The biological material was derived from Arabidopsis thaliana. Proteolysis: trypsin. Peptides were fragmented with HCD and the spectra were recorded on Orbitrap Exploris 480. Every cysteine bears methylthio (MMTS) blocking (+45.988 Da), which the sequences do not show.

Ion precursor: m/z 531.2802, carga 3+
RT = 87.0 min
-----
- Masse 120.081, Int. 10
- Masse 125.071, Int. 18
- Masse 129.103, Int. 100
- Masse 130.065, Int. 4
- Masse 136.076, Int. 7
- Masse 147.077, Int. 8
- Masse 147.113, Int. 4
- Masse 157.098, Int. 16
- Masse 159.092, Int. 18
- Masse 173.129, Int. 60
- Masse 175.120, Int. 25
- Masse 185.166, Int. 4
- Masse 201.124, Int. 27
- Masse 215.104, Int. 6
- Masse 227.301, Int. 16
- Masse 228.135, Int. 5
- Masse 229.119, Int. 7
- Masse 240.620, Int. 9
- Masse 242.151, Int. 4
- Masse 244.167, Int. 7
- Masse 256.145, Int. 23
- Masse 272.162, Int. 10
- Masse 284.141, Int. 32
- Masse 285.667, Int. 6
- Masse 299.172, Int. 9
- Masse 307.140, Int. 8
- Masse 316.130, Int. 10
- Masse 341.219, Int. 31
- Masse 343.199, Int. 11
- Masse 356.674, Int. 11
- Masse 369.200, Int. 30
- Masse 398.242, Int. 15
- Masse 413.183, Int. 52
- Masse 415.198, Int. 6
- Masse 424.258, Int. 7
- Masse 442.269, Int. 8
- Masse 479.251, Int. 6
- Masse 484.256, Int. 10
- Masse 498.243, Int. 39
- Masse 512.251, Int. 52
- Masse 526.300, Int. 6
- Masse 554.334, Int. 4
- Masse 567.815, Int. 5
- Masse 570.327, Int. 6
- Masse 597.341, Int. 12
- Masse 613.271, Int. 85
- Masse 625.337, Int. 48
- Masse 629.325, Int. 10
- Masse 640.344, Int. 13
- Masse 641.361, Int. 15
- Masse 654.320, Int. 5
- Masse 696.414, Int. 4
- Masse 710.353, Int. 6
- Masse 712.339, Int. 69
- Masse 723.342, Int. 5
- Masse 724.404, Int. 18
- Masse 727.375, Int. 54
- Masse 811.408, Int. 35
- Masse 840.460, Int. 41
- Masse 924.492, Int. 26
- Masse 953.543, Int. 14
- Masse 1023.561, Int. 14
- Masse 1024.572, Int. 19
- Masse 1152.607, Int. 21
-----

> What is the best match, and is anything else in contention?
1) GVPWEVLVVDEGHR	99%

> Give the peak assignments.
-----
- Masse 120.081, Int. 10 [unassigned]
- Masse 125.071, Int. 18 [unassigned]
- Masse 129.103, Int. 100 [a_2]
- Masse 130.065, Int. 4 [unassigned]
- Masse 136.076, Int. 7 [unassigned]
- Masse 147.077, Int. 8 [unassigned]
- Masse 147.113, Int. 4 [unassigned]
- Masse 157.098, Int. 16 [b_2]
- Masse 159.092, Int. 18 [imm(W)]
- Masse 173.129, Int. 60 [unassigned]
- Masse 175.120, Int. 25 [y_1]
- Masse 185.166, Int. 4 [unassigned]
- Masse 201.124, Int. 27 [unassigned]
- Masse 215.104, Int. 6 [unassigned]
- Masse 227.301, Int. 16 [unassigned]
- Masse 228.135, Int. 5 [unassigned]
- Masse 229.119, Int. 7 [unassigned]
- Masse 240.620, Int. 9 [y_4-18(2+)]
- Masse 242.151, Int. 4 [unassigned]
- Masse 244.167, Int. 7 [unassigned]
- Masse 256.145, Int. 23 [unassigned]
- Masse 272.162, Int. 10 [unassigned]
- Masse 284.141, Int. 32 [unassigned]
- Masse 285.667, Int. 6 [unassigned]
- Masse 299.172, Int. 9 [unassigned]
- Masse 307.140, Int. 8 [y_5(2+)]
- Masse 316.130, Int. 10 [unassigned]
- Masse 341.219, Int. 31 [unassigned]
- Masse 343.199, Int. 11 [unassigned]
- Masse 356.674, Int. 11 [y_6(2+)]
- Masse 369.200, Int. 30 [y_3]
- Masse 398.242, Int. 15 [unassigned]
- Masse 413.183, Int. 52 [int. PWE]
- Masse 415.198, Int. 6 [int. WEV]
- Masse 424.258, Int. 7 [unassigned]
- Masse 442.269, Int. 8 [unassigned]
- Masse 479.251, Int. 6 [y_12(3+)]
- Masse 484.256, Int. 10 [unassigned]
- Masse 498.243, Int. 39 [y_4]
- Masse 512.251, Int. 52 [int. VPWE]
- Masse 526.300, Int. 6 [unassigned]
- Masse 554.334, Int. 4 [unassigned]
- Masse 567.815, Int. 5 [unassigned]
- Masse 570.327, Int. 6 [unassigned]
- Masse 597.341, Int. 12 [unassigned]
- Masse 613.271, Int. 85 [y_5]
- Masse 625.337, Int. 48 [int. PWEVL]
- Masse 629.325, Int. 10 [unassigned]
- Masse 640.344, Int. 13 [unassigned]
- Masse 641.361, Int. 15 [unassigned]
- Masse 654.320, Int. 5 [unassigned]
- Masse 696.414, Int. 4 [unassigned]
- Masse 710.353, Int. 6 [unassigned]
- Masse 712.339, Int. 69 [y_6]
- Masse 723.342, Int. 5 [unassigned]
- Masse 724.404, Int. 18 [int. PWEVLV]
- Masse 727.375, Int. 54 [unassigned]
- Masse 811.408, Int. 35 [y_7]
- Masse 840.460, Int. 41 [unassigned]
- Masse 924.492, Int. 26 [y_8]
- Masse 953.543, Int. 14 [unassigned]
- Masse 1023.561, Int. 14 [y_9]
- Masse 1024.572, Int. 19 [y_9 13C]
- Masse 1152.607, Int. 21 [y_10]
-----